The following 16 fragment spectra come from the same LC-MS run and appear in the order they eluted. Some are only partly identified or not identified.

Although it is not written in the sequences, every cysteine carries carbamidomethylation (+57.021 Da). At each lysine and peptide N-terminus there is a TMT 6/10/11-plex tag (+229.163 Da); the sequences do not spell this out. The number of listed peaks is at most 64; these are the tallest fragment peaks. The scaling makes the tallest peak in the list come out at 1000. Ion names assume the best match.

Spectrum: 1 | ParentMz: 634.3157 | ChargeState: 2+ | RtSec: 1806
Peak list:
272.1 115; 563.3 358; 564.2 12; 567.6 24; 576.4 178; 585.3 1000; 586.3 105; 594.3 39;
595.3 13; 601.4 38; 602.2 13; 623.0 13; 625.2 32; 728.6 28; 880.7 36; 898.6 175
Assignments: 272.1 y2 +PR, 728.6 b5, 898.6 b7-H3PO4, 601.4 a4, 585.3 prec-H3PO4^2, 625.2 prec-H2O^2
Best candidate: QAEAVTS[Phospho]PR (prob. 80%) or QAEAVT[Phospho]SPR (prob. 10%)

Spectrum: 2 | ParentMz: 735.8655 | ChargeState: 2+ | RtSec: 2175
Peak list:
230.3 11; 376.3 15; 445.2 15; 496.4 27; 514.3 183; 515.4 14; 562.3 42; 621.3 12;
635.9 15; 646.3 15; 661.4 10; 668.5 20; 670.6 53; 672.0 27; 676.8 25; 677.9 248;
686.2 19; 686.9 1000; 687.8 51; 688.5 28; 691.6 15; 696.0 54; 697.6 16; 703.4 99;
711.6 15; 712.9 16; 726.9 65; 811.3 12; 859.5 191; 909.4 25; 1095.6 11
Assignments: 376.3 y1 +K, 562.3 y3 +GE, 859.5 y6 +PAE, 909.4 b7, 514.3 b4-H3PO4, 811.3 b7-H3PO4, 686.9 prec-H3PO4^2, 726.9 prec-H2O^2, 515.4 b4-H3PO4 13C
Best candidate: GASS[Phospho]PAEGEK (prob. 98%)

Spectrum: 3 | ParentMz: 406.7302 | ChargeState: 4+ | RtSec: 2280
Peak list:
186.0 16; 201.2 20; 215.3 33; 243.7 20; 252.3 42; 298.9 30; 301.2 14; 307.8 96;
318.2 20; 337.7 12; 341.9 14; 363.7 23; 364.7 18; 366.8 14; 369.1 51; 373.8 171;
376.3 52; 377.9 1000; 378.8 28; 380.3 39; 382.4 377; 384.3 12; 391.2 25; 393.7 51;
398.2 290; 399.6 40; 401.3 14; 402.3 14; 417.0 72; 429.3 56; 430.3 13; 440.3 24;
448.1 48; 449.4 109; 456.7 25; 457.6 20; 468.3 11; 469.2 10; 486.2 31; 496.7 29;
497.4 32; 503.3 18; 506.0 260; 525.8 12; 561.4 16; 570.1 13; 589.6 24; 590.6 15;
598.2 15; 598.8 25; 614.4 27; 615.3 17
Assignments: 376.3 y1 +K, 449.4 y5^2, 506.0 y6^2 +I, 429.3 b2 +AQ, 486.2 b3 +G, 614.4 b4 +Q, 307.8 b4^2, 382.4 prec-H3PO4^4, 430.3 b2 13C
Best candidate: AQGQIRS[Phospho]PTK (prob. 90%) or AQGQIRSPT[Phospho]K (prob. 10%)

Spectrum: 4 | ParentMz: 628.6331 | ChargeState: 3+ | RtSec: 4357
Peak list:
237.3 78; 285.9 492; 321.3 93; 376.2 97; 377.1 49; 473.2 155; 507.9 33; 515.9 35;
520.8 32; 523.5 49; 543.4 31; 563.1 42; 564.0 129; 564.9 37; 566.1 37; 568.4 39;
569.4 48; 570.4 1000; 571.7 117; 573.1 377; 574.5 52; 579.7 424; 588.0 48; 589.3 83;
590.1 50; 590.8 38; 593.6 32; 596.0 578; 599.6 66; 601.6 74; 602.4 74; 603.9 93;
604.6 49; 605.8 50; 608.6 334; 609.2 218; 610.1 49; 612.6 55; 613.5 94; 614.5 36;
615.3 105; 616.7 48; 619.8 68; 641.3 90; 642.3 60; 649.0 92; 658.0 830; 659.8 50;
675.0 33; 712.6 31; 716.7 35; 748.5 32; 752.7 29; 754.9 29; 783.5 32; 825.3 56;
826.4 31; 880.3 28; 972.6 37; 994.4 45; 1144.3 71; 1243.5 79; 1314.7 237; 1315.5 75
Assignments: 376.2 y1 +K, 473.2 y2 +P, 237.3 y2^2, 570.4 y3 +P, 285.9 y3^2, 641.3 y4 +A, 321.3 y4^2, 1144.3 b8, 1243.5 b9 +V, 1314.7 b10 +A, 658.0 b10^2, 754.9 b12^2 +PP, 825.3 b5-H2O, 608.6 b10-H3PO4^2, 649.0 b10-H2O^2, 573.1 b8^2 or b9-H3PO4^2, 613.5 y10^2 or b9-H2O^2, 596.0 prec-H3PO4^3, 826.4 b5-H2O 13C, 1315.5 b10 13C
Best candidate: DM[Oxidation]S[Phospho]PSEGDVAPPK (prob. 95%)

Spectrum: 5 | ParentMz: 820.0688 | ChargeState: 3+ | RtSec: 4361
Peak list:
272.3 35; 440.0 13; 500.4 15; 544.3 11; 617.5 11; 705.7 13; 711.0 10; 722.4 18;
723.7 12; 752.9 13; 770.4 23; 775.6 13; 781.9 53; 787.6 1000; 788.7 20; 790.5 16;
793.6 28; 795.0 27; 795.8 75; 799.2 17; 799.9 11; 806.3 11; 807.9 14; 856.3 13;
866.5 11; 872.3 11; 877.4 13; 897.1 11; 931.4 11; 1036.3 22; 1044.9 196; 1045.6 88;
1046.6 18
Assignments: 272.3 y2 +PR, 1044.9 b18-H3PO4^2, 787.6 prec-H3PO4^3
Best candidate: AQAPELQQEEERPGAVGS[Phospho]PR (prob. 90%)

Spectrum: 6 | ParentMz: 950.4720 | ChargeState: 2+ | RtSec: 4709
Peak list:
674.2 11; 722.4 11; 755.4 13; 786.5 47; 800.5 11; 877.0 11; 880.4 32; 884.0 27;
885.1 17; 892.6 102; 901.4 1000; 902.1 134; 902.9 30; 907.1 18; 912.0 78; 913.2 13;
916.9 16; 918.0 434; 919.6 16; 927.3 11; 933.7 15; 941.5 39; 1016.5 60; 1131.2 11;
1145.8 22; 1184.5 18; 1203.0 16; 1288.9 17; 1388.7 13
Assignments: 1016.5 b7, 1145.8 b8 +E, 786.5 y7-H3PO4, 941.5 prec-H2O^2
Best candidate: EIQSITDESRGS[Phospho]IR (prob. 80%) or EIQSITDES[Phospho]RGSIR (prob. 15%)

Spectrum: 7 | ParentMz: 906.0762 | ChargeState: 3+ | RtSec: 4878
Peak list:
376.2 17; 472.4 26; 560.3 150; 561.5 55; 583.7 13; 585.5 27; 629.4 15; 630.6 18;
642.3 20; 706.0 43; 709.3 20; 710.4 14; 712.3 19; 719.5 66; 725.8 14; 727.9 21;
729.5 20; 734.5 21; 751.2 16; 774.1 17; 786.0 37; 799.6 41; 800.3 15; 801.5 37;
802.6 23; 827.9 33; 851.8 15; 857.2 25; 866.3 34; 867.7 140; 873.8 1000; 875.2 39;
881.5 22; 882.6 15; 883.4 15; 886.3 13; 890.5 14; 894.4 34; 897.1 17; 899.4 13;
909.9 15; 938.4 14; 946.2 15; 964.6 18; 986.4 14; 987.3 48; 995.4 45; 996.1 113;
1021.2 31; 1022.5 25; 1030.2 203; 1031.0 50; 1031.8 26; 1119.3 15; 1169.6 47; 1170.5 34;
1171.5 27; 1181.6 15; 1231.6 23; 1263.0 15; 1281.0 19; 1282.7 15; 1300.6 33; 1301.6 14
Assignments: 560.3 y3 +PSK, 472.4 b2 +LE, 1169.6 b9, 585.5 b9^2, 1300.6 b10 +M, 799.6 b12^2 +HC, 827.9 b13^2 +G, 995.4 b16^2 +YGD, 801.5 y6-H3PO4, 881.5 y6-H2O, 1030.2 b17-H3PO4^2, 873.8 prec-H3PO4^3, 561.5 y3 13C, 802.6 y6-H3PO4 13C, 882.6 y6-H2O 13C, 1170.5 b9 13C, 1301.6 b10 13C
Best candidate: LEAVSHTSDMHCGYGDS[Phospho]PSK (prob. 98%)

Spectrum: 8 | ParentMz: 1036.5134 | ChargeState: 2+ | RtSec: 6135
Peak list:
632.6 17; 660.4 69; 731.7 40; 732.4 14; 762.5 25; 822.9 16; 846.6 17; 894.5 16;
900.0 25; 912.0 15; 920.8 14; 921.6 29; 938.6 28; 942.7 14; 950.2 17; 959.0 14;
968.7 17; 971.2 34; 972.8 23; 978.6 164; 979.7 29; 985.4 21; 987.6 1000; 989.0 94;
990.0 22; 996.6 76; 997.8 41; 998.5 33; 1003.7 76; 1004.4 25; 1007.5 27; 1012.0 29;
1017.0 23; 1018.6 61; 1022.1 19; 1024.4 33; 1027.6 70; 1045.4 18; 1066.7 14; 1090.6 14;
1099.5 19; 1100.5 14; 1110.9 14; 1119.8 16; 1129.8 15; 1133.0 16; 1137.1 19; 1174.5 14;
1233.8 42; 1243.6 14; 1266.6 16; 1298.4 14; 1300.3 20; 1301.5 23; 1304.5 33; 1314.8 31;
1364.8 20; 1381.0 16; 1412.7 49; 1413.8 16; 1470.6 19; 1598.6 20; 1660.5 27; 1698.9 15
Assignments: 731.7 y4, 1412.7 y11, 660.4 b4, 996.6 y6-NH3, 972.8 y7-H3PO4, 1314.8 y11-H3PO4, 1243.6 b11-H3PO4, 1598.6 b14-H3PO4, 987.6 prec-H3PO4^2, 1027.6 prec-H2O^2, 997.8 y6-NH3 13C, 1413.8 y11 13C
Best candidate: ATEEPSGTGS[Phospho]DELIK (prob. 60%) or ATEEPS[Phospho]GTGSDELIK (prob. 15%) or ATEEPSGT[Phospho]GSDELIK (prob. 10%)

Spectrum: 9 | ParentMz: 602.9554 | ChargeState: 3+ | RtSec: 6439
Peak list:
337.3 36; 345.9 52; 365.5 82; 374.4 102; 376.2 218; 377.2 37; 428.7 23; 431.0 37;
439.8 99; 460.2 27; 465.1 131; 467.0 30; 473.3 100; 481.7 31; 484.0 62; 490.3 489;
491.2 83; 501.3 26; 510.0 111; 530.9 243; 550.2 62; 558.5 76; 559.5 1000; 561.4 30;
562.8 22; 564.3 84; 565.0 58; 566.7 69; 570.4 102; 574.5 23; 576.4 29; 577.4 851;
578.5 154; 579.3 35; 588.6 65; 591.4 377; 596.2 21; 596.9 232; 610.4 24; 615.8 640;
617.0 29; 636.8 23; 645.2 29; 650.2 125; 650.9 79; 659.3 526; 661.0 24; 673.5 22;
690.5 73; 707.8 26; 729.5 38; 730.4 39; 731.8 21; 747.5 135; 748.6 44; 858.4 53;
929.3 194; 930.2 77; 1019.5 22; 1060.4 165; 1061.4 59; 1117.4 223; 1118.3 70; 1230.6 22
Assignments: 376.2 y1 +K, 490.3 y2 +N, 577.4 y3 +S, 690.5 y4 +L, 747.5 y5 +G, 374.4 y5^2, 439.8 y6^2 +M, 858.4 b5, 929.3 b6 +A, 465.1 b6^2, 1060.4 b7 +M, 530.9 b7^2, 1117.4 b8 +G, 559.5 b8^2, 1230.6 b9 +L, 615.8 b9^2, 659.3 b10^2 +S, 473.3 y2-NH3, 729.5 y5-H2O, 730.4 y5-NH3, 645.2 b4-H3PO4, 481.7 b7-H3PO4^2, 1019.5 b8-H3PO4, 566.7 b9-H3PO4^2, 610.4 b10-H3PO4^2, 650.2 b10-H2O^2, 570.4 prec-H3PO4^3, 596.9 prec-H2O^3, 377.2 y1 13C, 491.2 y2 13C, 578.5 y3 13C, 748.6 y5 13C, 930.2 b6 13C, 1061.4 b7 13C, 1118.3 b8 13C
Best candidate: SQS[Phospho]MDAMGLSNK (prob. 70%) or S[Phospho]QSMDAMGLSNK (prob. 30%)

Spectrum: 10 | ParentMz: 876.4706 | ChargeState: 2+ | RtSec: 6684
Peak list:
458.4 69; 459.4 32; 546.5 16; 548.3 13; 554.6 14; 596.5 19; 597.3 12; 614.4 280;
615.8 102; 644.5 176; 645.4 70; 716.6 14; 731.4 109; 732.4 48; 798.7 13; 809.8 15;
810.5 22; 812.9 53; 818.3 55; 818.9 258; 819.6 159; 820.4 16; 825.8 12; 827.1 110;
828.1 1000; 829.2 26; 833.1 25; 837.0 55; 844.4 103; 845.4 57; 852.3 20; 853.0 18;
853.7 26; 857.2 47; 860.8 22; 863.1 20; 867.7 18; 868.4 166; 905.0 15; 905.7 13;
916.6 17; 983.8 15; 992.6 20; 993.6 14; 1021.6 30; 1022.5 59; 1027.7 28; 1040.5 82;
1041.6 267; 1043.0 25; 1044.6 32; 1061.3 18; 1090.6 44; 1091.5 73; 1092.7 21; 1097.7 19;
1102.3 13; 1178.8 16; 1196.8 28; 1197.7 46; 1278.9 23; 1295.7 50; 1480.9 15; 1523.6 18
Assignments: 644.5 y4, 731.4 y5 +S, 844.4 y6 +L, 1040.5 y8 +PV, 458.4 b2 +LD, 1021.6 b7, 1022.5 y8-H2O, 1196.8 y10-H3PO4, 614.4 b4-H3PO4, 810.5 b6-H3PO4, 1090.6 b8-H2O, 1278.9 b11-H3PO4, 868.4 prec-NH3^2, 645.4 y4 13C, 732.4 y5 13C, 845.4 y6 13C
Best candidate: LDSS[Phospho]PVLSPGNK (prob. 85%) or LDS[Phospho]SPVLSPGNK (prob. 10%)

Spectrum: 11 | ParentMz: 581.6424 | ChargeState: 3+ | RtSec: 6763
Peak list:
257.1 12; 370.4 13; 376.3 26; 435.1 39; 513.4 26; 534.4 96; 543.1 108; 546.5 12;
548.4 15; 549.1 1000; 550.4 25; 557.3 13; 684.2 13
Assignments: 376.3 y1 +K, 513.4 y2 +H, 435.1 y5^2 +ELL, 550.4 b7-H2O^2, 549.1 prec-H3PO4^3
Best candidate: YVTS[Phospho]DELLHK (prob. 40%) or YVT[Phospho]SDELLHK (prob. 30%) or Y[Phospho]VTSDELLHK (prob. 20%)

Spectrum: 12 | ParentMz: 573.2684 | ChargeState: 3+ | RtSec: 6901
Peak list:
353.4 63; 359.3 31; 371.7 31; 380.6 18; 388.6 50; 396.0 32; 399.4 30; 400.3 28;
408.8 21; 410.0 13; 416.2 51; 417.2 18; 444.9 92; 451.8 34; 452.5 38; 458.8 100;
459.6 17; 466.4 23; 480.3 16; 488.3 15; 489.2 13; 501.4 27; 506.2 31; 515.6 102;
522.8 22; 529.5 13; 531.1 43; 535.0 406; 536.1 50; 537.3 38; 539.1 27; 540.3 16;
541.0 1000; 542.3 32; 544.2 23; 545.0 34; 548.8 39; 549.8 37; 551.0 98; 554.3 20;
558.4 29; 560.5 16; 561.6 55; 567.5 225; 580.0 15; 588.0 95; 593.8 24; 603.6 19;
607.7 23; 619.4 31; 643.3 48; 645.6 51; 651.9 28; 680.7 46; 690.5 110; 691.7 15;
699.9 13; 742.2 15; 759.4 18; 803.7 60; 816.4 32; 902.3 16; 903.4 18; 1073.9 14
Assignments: 359.3 y3 +PSR, 416.2 y4 +G, 544.2 y5 +Q, 816.4 y8 +GNT, 408.8 y8^2, 588.0 b9^2, 651.9 b10^2 +Q, 541.0 prec-H3PO4^3, 567.5 prec-H2O^3, 417.2 y4 13C
Best candidate: GGFS[Phospho]PFGNTQGPSR (prob. 90%)

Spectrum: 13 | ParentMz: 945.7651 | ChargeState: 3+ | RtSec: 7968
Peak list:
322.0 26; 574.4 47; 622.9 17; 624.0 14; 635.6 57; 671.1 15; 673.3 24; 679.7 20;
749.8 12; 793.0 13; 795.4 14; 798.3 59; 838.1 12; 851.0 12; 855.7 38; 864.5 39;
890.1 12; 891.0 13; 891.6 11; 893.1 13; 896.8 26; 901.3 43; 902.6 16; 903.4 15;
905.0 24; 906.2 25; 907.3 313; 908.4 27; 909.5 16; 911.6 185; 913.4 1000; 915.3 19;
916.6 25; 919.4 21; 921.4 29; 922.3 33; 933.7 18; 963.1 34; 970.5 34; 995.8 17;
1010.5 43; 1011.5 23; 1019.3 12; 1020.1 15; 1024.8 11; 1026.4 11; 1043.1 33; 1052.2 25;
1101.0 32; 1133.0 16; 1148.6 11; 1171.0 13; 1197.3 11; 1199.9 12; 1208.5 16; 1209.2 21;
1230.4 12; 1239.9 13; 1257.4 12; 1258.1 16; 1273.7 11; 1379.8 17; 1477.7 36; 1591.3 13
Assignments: 322.0 y2 +FR, 798.3 y6, 1010.5 y8 +VL, 574.4 y9^2 +H, 673.3 b4, 1477.7 b12, 963.1 b16^2, 1101.0 b18^2 +LY, 916.6 b7-H3PO4, 864.5 b15-H3PO4^2, 970.5 b17-H3PO4^2, 1052.2 b18-H3PO4^2, 911.6 y7 or y16^2, 913.4 prec-H3PO4^3, 1011.5 y8 13C
Best candidate: NVTESS[Phospho]SFSGGDNPHVLYSPEFR (prob. 30%) or NVTES[Phospho]SSFSGGDNPHVLYSPEFR (prob. 30%) or NVTESSS[Phospho]FSGGDNPHVLYSPEFR (prob. 20%) or NVTESSSFS[Phospho]GGDNPHVLYSPEFR (prob. 10%)

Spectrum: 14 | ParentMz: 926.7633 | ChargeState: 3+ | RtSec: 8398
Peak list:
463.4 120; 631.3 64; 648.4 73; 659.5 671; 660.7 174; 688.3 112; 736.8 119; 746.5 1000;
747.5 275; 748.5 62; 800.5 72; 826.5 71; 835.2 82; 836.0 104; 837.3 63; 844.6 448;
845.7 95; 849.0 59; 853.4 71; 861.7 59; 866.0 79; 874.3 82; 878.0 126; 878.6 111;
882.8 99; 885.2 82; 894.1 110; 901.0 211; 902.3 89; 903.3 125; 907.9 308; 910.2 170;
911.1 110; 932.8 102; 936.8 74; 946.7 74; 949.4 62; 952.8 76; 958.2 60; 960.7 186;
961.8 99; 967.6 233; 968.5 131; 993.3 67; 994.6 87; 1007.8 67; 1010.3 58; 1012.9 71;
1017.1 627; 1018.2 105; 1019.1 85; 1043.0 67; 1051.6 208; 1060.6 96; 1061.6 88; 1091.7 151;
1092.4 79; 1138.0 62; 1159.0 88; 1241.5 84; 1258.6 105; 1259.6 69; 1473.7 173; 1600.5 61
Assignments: 463.4 y2 +SK, 659.5 y4 +PV, 746.5 y5 +S, 960.7 y7 +DV, 1091.7 y8 +M, 826.5 b5, 1258.6 b9, 736.8 b11^2 +DV, 844.6 b13^2 +QS, 910.2 b14^2 +M, 967.6 b15^2 +D, 1017.1 b16^2 +V, 1060.6 b17^2 +S, 1241.5 b9-NH3, 901.0 b14-H2O^2, 1051.6 b17-H2O^2, 894.1 prec-H3PO4^3, 660.7 y4 13C, 747.5 y5 13C, 961.8 y7 13C, 1259.6 b9 13C
Best candidate: SNS[Phospho]LDDSTEDVQSMDVSPVSK (prob. 40%) or S[Phospho]NSLDDSTEDVQSMDVSPVSK (prob. 30%) or SNSLDDS[Phospho]TEDVQSMDVSPVSK (prob. 15%) or SNSLDDST[Phospho]EDVQSMDVSPVSK (prob. 5%)

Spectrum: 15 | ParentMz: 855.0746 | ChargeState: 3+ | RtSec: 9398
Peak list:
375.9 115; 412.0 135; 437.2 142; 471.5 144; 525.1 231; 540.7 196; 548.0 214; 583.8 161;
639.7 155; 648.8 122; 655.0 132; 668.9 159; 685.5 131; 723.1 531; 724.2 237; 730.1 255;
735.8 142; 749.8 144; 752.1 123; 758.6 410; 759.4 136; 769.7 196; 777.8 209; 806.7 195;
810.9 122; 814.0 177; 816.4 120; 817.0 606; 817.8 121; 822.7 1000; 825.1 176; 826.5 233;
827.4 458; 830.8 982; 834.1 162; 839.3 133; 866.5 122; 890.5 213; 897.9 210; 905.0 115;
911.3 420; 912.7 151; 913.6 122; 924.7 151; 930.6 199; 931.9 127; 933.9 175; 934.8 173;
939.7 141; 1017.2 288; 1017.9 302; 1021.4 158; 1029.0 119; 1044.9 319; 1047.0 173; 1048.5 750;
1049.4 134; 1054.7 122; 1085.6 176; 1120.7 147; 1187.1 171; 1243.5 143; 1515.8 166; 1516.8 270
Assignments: 471.5 y5, 412.0 y8^2 +PSS[Phospho], 1048.5 y10 +PE, 723.1 b12^2, 1515.8 b13 +A, 758.6 b13^2, 911.3 b16-H2O^2 or b7, 1047.0 b18^2 or b19-H3PO4^2, 822.7 prec-H3PO4^3, 1049.4 y10 13C
Best candidate: SPVDSPVPASMFAPEPSS[Phospho]PGAAR (prob. 75%) or SPVDSPVPASMFAPEPS[Phospho]SPGAAR (prob. 15%)

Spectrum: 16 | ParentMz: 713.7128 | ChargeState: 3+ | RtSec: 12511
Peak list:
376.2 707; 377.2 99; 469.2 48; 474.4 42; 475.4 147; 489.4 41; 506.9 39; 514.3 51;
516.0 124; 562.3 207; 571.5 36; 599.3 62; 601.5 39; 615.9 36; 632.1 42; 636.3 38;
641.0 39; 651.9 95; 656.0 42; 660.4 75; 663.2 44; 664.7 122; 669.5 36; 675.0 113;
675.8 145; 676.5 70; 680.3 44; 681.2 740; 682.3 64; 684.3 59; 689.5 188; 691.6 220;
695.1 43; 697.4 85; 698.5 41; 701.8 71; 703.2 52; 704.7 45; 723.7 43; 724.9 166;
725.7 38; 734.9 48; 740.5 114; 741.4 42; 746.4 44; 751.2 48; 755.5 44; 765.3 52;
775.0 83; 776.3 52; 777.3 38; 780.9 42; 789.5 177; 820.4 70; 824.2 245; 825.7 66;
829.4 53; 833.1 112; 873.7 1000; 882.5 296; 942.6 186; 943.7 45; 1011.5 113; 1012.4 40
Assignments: 376.2 y1 +K, 475.4 y2 +V, 562.3 y3 +S, 691.6 y4 +E, 820.4 y5 +E, 516.0 y7^2 +PL, 599.3 y8^2 +S[Phospho], 656.0 y9^2 +L, 601.5 b3 +ELE, 829.4 b5 +DL, 942.6 b6 +L, 724.9 b10^2, 789.5 b11^2 +E, 833.1 b12^2 +S, 1011.5 b7-H3PO4, 675.8 b10-H3PO4^2, 740.5 b11-H3PO4^2, 873.7 b13-H2O^2, 681.2 prec-H3PO4^3, 377.2 y1 13C, 943.7 b6 13C, 1012.4 b7-H3PO4 13C
Best candidate: ELEDLLS[Phospho]PLEESVK (prob. 99%)

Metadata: Sampled organism(s): Mus musculus. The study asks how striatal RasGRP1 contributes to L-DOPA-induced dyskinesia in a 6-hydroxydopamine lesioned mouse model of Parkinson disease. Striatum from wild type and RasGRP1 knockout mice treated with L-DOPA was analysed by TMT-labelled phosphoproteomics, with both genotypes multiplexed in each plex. Peptides were generated by digestion with trypsin. Spectra from Orbitrap Fusion, fragmentation method CID. Fragments were measured at unit resolution, so match them within 0.5 m/z.